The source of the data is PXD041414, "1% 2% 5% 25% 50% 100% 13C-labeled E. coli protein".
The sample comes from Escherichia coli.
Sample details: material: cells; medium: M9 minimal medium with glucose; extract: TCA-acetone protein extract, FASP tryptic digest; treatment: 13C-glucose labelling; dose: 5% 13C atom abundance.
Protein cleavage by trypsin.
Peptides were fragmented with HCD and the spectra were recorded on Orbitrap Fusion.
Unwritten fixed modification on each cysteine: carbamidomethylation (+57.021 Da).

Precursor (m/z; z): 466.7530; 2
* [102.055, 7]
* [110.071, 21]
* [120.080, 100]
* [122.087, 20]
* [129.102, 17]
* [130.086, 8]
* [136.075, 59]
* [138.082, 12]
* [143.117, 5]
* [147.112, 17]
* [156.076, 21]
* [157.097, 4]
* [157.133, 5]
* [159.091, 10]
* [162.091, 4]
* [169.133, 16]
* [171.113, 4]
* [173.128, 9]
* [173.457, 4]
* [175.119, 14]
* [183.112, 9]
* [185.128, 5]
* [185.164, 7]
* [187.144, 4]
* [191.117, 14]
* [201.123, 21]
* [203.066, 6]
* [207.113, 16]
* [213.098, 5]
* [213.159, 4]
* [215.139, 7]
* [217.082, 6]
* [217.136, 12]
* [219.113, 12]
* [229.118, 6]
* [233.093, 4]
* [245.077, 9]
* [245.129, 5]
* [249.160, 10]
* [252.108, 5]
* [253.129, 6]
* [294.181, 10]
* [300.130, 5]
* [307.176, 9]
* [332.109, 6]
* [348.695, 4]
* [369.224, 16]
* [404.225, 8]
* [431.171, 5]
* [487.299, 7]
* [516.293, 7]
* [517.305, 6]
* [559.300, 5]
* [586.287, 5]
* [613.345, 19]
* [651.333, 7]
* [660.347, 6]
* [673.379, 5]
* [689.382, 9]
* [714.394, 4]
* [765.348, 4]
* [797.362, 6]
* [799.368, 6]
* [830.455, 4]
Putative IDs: {"AFTPFPPR": "99%"}
Monoisotopic mass: 931.4916 Da; Error: -0.2 ppm; Bond coverage: 5 of 7; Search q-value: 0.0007; Protein's organism: Escherichia coli
Fragment ions: imm. F 120.080; y5 613.345; y3 369.224; y1 175.119; a2 191.117; b2 219.113; y5²⁺ 307.176; y4 516.293; y6 714.394; y6-H2O²⁺ 348.695